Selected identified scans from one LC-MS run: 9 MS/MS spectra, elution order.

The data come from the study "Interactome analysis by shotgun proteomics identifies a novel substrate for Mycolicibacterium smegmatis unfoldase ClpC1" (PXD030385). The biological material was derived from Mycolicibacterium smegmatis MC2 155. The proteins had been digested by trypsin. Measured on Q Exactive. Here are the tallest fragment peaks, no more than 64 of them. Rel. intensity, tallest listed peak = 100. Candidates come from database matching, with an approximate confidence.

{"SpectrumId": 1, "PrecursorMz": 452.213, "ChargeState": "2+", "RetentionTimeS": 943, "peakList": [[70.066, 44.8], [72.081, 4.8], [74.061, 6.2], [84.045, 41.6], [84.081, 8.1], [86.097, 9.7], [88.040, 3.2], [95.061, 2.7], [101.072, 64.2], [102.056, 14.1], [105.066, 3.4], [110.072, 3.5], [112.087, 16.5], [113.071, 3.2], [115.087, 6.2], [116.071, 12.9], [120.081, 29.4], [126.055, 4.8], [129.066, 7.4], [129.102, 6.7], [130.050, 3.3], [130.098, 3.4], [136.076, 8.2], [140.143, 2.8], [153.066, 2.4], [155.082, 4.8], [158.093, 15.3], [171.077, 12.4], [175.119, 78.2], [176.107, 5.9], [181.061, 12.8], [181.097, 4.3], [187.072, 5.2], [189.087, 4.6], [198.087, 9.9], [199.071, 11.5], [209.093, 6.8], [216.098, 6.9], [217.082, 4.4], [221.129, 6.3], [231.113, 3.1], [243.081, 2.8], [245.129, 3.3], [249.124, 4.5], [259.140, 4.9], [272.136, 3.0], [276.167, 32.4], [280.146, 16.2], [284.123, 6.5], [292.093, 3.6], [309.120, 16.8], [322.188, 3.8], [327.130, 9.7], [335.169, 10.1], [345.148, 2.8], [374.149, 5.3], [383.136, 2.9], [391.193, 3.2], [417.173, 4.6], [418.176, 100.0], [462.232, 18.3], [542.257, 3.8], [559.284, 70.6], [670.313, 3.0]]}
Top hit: ESQPGETR, firm, 99%
Monoisotopic mass: 902.4094 Da | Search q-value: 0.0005 | Order taken from the database: E1-S2, G5-E6
Ions assigned: y1 at 175.119 | y2 at 276.167 | y4 at 462.232 | y5 at 559.284 | y5(2+) at 280.146 | b2 at 217.082 | y1-17 at 158.093 | y2-17 at 259.140 | y5-17 at 542.257 | y6-17 at 670.313 | y6-18(2+) at 335.169 | b2-18 at 199.071 | b3-18 at 327.130 | a1 at 102.056 | a2 at 189.087 | int PG at 155.082 | int GE at 187.072 | int SQ-18 at 198.087 | int SQ at 216.098 | int PGE at 284.123 | imm. P at 70.066 | imm. T at 74.061 | imm. E-18 at 84.045 | imm. Q at 101.072 | imm. R-17 at 112.087

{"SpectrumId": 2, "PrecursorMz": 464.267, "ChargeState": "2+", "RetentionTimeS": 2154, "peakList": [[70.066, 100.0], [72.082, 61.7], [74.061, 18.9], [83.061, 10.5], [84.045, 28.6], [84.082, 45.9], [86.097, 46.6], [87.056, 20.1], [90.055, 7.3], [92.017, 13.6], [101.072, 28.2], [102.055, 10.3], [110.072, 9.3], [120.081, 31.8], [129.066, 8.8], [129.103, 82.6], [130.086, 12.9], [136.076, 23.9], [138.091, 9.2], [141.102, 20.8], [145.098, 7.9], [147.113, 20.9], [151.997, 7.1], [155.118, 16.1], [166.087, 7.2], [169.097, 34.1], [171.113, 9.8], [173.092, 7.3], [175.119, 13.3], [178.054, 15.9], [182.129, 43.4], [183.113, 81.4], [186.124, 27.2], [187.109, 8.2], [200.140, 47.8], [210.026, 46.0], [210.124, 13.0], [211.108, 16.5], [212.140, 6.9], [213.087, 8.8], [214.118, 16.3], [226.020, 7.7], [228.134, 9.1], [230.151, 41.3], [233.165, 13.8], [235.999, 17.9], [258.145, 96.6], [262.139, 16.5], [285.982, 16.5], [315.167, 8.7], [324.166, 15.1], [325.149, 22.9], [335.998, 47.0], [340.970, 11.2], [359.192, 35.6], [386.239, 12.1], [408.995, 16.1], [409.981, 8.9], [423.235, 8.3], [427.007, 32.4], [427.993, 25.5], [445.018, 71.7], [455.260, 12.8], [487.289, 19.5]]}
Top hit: QVNVTKPAA, firm, 99%
Monoisotopic mass: 926.5185 Da | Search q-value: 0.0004 | Order taken from the database: Q1-V2, N3-V4, P7-A8
Ions assigned: y1 at 90.055 | y3 at 258.145 | y4 at 386.239 | y5 at 487.289 | b2 at 228.134 | b2-18 at 210.124 | b2-17 at 211.108 | b3-18 at 324.166 | b3-17 at 325.149 | b4-18 at 423.235 | a1 at 101.072 | a2 at 200.140 | precursor-18(2+) at 455.260 | int NVT at 315.167 | imm. P at 70.066 | imm. V at 72.082 | imm. T at 74.061 | imm. Q-17 at 84.045 | imm. K-17 at 84.082 | imm. N at 87.056

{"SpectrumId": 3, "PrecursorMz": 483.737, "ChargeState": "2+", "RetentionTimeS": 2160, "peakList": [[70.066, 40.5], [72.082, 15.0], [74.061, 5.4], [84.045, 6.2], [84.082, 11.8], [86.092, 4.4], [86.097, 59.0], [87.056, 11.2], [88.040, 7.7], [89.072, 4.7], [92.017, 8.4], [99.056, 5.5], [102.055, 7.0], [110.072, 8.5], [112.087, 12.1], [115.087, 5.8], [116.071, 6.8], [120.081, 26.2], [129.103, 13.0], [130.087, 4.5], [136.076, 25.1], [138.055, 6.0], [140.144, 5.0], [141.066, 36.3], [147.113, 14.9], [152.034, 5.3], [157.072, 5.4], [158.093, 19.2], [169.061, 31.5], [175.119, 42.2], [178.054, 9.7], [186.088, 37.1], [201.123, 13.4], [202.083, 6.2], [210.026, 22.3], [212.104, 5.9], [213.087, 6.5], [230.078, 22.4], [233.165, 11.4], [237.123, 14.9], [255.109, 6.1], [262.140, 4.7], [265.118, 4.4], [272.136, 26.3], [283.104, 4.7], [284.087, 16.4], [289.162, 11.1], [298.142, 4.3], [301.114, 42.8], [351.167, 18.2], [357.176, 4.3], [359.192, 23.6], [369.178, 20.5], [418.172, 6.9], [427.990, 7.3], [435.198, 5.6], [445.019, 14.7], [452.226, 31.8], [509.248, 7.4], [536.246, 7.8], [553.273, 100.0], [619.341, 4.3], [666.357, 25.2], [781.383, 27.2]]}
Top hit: ANDITYNR, firm, 99%
Monoisotopic mass: 965.4567 Da | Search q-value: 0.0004 | Order taken from the database: A1-N2
Ions assigned: y1 at 175.119 | y2 at 289.162 | y3 at 452.226 | y4 at 553.273 | y5 at 666.357 | y6 at 781.383 | b2 at 186.088 | b3 at 301.114 | y2-17 at 272.136 | y3-17 at 435.198 | y4-17 at 536.246 | b2-17 at 169.061 | b3-18 at 283.104 | b3-17 at 284.087 | a2 at 158.093 | int ND-28 at 202.083 | int ND at 230.078 | int TY-28 at 237.123 | int TY at 265.118 | imm. T at 74.061 | imm. L/I at 86.097 | imm. N at 87.056 | imm. D at 88.040 | imm. R-17 at 112.087 | imm. Y at 136.076

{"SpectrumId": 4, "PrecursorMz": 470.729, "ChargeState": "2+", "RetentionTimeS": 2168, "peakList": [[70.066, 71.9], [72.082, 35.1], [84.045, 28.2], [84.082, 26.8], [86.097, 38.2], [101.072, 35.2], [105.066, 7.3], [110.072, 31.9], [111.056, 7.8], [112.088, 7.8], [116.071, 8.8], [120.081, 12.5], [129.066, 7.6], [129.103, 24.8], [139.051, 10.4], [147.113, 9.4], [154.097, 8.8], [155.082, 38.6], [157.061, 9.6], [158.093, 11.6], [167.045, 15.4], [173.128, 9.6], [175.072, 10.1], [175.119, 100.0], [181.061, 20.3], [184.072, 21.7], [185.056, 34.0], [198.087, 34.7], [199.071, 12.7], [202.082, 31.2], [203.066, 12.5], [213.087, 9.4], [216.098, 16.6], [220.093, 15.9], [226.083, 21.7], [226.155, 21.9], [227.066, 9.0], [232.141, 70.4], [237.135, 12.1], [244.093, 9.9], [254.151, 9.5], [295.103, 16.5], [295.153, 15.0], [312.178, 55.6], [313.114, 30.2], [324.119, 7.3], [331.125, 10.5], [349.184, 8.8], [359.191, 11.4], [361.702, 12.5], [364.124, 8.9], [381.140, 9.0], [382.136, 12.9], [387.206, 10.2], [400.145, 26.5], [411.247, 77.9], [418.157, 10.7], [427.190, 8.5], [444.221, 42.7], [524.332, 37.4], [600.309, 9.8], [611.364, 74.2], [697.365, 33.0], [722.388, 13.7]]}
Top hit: QDPGVPDGR, firm, 98%
Monoisotopic mass: 939.4410 Da | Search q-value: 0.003 | Order taken from the database: Q1-D2, G4-V5, P6-D7
Ions assigned: y1 at 175.119 | y2 at 232.141 | y4 at 444.221 | y6 at 600.309 | y7 at 697.365 | y7(2+) at 349.184 | b2 at 244.093 | y1-17 at 158.093 | y4-17 at 427.190 | b2-18 at 226.083 | b2-17 at 227.066 | b3-17 at 324.119 | b4-17 at 381.140 | a1 at 101.072 | a2 at 216.098 | int PGV at 254.151 | imm. P at 70.066 | imm. V at 72.082 | imm. Q-17 at 84.045 | imm. R-17 at 112.088

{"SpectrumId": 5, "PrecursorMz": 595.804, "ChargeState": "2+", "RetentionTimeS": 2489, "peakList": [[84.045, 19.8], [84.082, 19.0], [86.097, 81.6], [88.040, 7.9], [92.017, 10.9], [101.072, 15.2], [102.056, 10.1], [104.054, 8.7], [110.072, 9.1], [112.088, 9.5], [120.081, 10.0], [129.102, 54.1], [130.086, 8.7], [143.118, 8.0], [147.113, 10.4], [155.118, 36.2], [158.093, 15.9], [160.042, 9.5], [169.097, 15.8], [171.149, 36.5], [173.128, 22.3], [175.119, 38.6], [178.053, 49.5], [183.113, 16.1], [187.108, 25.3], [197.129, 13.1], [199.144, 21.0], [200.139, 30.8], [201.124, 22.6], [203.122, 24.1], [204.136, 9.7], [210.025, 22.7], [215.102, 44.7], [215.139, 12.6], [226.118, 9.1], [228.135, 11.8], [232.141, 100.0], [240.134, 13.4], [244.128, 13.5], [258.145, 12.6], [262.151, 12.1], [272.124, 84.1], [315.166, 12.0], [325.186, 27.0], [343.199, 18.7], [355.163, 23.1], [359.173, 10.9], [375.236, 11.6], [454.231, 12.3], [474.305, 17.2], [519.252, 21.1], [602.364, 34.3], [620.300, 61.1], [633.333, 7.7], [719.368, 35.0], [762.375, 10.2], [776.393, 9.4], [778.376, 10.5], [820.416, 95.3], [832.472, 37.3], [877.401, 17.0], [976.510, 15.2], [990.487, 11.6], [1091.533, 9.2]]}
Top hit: VDGVTVTTADGR, firm, 99%
Monoisotopic mass: 1189.5939 Da | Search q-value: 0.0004 | Order taken from the database: T8-D10
Ions assigned: y1 at 175.119 | y2 at 232.141 | y5 at 519.252 | y6 at 620.300 | y7 at 719.368 | y8 at 820.416 | y10 at 976.510 | y11 at 1091.533 | b2 at 215.102 | b3 at 272.124 | y1-17 at 158.093 | b5-18 at 454.231 | a2 at 187.108 | a3 at 244.128 | int GVT-18 at 240.134 | int GVT at 258.145 | imm. D at 88.040 | imm. R-17 at 112.088
Looks chimeric with: VVIDETSGNVR (2+, m/z 594.82): b2 at 199.144 | y6 at 633.333 | y7 at 762.375 | y8 at 877.401 | y9 at 990.487

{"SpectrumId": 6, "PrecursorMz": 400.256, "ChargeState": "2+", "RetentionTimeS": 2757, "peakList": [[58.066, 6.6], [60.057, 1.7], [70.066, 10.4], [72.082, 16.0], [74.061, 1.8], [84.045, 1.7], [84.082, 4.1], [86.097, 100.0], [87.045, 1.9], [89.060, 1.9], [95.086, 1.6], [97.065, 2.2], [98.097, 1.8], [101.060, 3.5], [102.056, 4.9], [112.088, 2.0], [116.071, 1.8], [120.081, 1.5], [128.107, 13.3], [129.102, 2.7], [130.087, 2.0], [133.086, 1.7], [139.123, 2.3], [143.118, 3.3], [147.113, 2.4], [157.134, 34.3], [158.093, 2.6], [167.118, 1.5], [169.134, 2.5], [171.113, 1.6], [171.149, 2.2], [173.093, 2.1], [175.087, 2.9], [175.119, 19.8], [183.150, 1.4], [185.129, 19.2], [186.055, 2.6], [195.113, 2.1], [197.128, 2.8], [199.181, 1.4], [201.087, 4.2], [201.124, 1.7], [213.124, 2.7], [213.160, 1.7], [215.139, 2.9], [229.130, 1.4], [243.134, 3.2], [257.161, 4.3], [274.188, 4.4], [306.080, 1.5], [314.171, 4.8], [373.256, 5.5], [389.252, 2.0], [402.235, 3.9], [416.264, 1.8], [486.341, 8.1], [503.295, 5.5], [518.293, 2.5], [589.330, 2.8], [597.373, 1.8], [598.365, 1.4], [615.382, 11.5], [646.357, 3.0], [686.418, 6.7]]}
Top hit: LAELVVR, firm, 99%
Monoisotopic mass: 798.4963 Da | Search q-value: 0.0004 | Order taken from the database: none
Ions assigned: y1 at 175.119 | y2 at 274.188 | y3 at 373.256 | y4 at 486.341 | y5 at 615.382 | y6 at 686.418 | b2 at 185.129 | b3 at 314.171 | y1-17 at 158.093 | y2-17 at 257.161 | y5-18 at 597.373 | b2-18 at 167.118 | a2 at 157.134 | int AE-28 at 173.093 | int AE at 201.087 | int LV at 213.160 | int EL-28 at 215.139 | int EL at 243.134 | imm. V at 72.082 | imm. E-18 at 84.045 | imm. L/I at 86.097 | imm. E at 102.056 | imm. R-17 at 112.088

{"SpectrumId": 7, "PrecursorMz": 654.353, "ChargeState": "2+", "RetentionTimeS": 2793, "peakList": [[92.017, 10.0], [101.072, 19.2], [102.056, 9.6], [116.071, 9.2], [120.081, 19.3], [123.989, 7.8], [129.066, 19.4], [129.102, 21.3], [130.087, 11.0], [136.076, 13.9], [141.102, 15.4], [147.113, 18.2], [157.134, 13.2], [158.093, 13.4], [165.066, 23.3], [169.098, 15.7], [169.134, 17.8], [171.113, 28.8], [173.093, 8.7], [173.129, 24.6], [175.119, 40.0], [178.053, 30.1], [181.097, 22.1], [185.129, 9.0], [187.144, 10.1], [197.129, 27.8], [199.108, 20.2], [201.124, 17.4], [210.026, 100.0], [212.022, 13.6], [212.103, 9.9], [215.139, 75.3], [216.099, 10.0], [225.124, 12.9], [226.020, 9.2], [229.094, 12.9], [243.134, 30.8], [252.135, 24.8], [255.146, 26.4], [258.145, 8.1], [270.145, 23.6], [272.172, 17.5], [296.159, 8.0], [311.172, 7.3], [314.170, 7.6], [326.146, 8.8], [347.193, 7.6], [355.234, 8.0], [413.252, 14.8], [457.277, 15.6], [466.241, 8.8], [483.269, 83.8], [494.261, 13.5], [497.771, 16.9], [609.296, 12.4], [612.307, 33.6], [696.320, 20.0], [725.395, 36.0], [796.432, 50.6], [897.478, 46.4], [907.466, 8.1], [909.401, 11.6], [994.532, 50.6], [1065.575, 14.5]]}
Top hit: EIAPTAIEPNPR, firm, 99%
Monoisotopic mass: 1306.6881 Da | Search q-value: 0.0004 | Order taken from the database: E1-I2, P9-N10
Ions assigned: y1 at 175.119 | y2 at 272.172 | y4 at 483.269 | y5 at 612.307 | y6 at 725.395 | y7 at 796.432 | y8 at 897.478 | y9 at 994.532 | y9(2+) at 497.771 | y10 at 1065.575 | b2 at 243.134 | b3 at 314.170 | y1-17 at 158.093 | y2-17 at 255.146 | y4-17 at 466.241 | b2-18 at 225.124 | b3-18 at 296.159 | b5-18 at 494.261 | a1 at 102.056 | a2 at 215.139 | int AP-28 at 141.102 | int IA-28 at 157.134 | int AP at 169.098 | int PT-28 at 171.113 | int TA at 173.093 | int PT-18 at 181.097 | int IA at 185.129 | int PT at 199.108 | int PN at 212.103 | int APT-18 at 252.135 | int APT at 270.145

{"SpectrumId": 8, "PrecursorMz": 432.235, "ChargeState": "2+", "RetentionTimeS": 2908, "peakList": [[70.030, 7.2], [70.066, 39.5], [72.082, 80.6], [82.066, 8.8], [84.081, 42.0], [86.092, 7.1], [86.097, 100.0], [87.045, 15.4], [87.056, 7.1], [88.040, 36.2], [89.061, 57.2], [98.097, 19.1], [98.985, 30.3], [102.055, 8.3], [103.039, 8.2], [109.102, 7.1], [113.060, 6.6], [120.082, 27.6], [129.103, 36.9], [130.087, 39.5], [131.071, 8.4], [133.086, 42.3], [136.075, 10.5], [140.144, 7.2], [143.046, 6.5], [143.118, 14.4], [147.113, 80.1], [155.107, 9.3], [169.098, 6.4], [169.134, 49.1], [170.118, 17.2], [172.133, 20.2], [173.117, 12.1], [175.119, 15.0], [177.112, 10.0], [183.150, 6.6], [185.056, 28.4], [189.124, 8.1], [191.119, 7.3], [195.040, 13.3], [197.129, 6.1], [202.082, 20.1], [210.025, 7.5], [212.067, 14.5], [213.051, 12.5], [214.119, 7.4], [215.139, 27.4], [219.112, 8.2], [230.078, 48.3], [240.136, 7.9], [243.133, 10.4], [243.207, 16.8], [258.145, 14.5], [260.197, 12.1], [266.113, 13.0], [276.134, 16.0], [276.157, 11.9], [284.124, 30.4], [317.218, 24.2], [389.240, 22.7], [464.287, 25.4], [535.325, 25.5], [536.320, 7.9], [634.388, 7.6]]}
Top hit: DNVAFGLK, firm, 99%
Monoisotopic mass: 862.4549 Da | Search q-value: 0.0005 | Order taken from the database: D1-N2
Ions assigned: y1 at 147.113 | y2 at 260.197 | y3 at 317.218 | y4 at 464.287 | y5 at 535.325 | y6 at 634.388 | b2 at 230.078 | y1-18 at 129.103 | y1-17 at 130.087 | b2-18 at 212.067 | b2-17 at 213.051 | a1 at 88.040 | a2 at 202.082 | int AF-28 at 191.119 | int NV at 214.119 | int AF at 219.112 | int AFG at 276.134 | imm. V at 72.082 | imm. K-17 at 84.081 | imm. L/I at 86.097 | imm. N at 87.056 | imm. F at 120.082

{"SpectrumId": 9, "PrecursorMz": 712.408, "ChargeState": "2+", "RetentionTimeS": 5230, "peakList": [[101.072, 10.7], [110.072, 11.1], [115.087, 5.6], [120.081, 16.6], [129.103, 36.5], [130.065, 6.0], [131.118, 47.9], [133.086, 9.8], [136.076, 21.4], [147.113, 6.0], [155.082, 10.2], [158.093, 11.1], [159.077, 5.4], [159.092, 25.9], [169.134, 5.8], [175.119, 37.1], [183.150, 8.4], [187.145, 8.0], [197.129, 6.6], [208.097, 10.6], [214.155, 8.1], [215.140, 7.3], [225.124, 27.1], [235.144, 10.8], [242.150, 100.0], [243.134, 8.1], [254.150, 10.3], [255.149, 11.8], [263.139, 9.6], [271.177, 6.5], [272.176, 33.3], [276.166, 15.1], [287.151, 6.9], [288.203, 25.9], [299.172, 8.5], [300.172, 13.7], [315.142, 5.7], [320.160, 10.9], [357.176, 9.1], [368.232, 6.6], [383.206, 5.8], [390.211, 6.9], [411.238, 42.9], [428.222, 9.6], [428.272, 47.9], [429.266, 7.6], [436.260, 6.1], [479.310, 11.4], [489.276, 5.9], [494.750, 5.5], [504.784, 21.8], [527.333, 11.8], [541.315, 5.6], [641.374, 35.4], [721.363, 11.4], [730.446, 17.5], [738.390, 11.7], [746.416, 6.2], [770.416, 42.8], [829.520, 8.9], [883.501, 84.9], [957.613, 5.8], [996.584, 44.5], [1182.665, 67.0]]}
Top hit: IQWILENVPGVR, firm, 99%
Monoisotopic mass: 1422.7983 Da | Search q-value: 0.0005 | Order taken from the database: I1-Q2, V8-V11
Ions assigned: y1 at 175.119 | y5 at 527.333 | y6 at 641.374 | y7 at 770.416 | y8 at 883.501 | y9 at 996.584 | y10 at 1182.665 | b2 at 242.150 | b4 at 541.315 | y1-17 at 158.093 | y4-17 at 411.238 | b2-17 at 225.124 | a2 at 214.155 | int PG at 155.082 | int VP-28 at 169.134 | int VP at 197.129 | int LE-28 at 215.140 | int LE at 243.134 | int VPG at 254.150 | int WI-28 at 272.176 | int WI at 300.172 | int LEN at 357.176 | imm. Q at 101.072 | imm. W at 159.092